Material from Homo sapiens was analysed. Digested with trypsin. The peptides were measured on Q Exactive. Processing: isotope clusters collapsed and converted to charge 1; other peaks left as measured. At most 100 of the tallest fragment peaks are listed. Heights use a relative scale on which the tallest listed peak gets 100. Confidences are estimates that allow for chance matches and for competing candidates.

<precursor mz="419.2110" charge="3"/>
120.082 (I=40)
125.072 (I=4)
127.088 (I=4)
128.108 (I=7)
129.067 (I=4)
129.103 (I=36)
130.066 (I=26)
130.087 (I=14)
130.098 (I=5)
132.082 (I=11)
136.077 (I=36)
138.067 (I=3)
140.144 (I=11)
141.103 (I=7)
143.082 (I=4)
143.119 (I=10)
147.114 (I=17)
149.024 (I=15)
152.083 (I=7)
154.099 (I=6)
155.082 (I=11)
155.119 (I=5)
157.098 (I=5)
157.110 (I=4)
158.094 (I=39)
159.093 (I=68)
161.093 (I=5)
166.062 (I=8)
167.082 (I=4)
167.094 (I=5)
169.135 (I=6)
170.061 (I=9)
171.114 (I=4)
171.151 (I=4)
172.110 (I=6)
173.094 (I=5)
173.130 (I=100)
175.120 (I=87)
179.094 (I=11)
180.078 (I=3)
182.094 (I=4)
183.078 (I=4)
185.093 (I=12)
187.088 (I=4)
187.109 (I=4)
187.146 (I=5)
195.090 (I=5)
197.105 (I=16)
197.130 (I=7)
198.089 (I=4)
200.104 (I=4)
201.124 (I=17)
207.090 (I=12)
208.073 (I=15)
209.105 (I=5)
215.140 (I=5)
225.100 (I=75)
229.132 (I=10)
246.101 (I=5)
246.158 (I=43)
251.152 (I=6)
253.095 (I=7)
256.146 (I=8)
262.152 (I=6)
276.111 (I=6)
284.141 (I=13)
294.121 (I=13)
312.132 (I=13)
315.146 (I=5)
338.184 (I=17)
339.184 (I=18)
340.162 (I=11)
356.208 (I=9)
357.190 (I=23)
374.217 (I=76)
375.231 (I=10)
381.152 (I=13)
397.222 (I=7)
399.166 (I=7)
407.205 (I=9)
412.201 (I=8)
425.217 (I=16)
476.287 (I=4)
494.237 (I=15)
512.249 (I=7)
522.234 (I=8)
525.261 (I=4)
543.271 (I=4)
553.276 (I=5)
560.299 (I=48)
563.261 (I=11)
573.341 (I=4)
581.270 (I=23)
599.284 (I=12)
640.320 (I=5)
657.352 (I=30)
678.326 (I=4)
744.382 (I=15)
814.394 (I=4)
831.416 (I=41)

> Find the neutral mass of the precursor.
Multiplying (m/z − 1.00728) by 3 gives a neutral mass of 1254.611 Da.

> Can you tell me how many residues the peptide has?
Residue count: 11.

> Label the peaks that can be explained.
175.120 y1 +R; 246.158 y2 +A; 374.217 y3 +Q; 560.299 y4 +W; 657.352 y5 +P; 744.382 y6 +S; 831.416 y7 +S; 201.124 b2 +SL; 425.217 b4 +SH; 512.249 b5 +S; 599.284 b6 +S; 157.110 y1-H2O; 158.094 y1-NH3; 229.132 y2-NH3; 356.208 y3-H2O; 357.190 y3-NH3; 543.271 y4-NH3; 640.320 y5-NH3; 814.394 y7-NH3; 407.205 b4-H2O; 494.237 b5-H2O; 581.270 b6-H2O; 678.326 b7-H2O; 173.130 a2; 397.222 a4; 157.098 internal-SP-CO; 167.082 internal-SP-H2O; 172.110 internal-QA-CO; 185.093 internal-SP; 197.105 internal-SH-CO; 200.104 internal-QA; 207.090 internal-SH-H2O; 225.100 internal-SH; 256.146 internal-PW-CO; 284.141 internal-PW; 294.121 internal-SHS-H2O; 312.132 internal-SHS; 315.146 internal-WQ; 338.184 internal-LSH; 399.166 internal-SHSS; 412.201 internal-PWQ; 159.093 imm W

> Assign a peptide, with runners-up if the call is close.
#1 SLSHSSPWQAR - 0.99

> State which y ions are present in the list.
y1, y2, y3, y4, y5, y6 and y7.

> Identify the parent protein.
1-phosphatidylinositol 3-phosphate 5-kinase (PIKFYVE, Q9Y2I7), residues 1848 to 1858.